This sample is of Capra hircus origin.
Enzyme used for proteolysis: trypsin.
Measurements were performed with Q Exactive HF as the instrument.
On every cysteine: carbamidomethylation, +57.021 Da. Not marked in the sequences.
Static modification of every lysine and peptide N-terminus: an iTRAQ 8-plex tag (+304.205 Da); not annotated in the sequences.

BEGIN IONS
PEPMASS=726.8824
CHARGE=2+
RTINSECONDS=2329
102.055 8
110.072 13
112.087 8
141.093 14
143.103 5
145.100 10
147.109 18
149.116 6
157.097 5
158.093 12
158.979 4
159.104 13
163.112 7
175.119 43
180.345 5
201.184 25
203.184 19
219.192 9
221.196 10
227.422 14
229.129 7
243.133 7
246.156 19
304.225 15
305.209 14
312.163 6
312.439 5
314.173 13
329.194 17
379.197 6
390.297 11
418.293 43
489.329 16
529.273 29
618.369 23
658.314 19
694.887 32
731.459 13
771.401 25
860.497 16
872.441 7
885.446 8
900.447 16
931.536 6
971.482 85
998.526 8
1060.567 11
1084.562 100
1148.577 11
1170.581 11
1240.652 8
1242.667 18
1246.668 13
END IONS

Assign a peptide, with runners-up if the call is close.
IAEIEAEM[Oxidation]AR
Conf.: near certain, 99%

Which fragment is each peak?
imm E 102.055
imm R-NH3 112.087
y1-NH3 158.093
y1 175.119
y2-NH3 229.129
y2 246.156
cleaved tag 305.209
a1 390.297
b1 418.293
b2 489.329
b3 618.369
y6-CH4SO 658.314
parent-CH4SO²⁺ 694.887
b4 731.459
b5 860.497
b6 931.536
b7 1060.567

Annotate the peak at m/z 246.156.
For m/z 246.156, the assignment is y2: the last 2 residues (AR), charge 1+.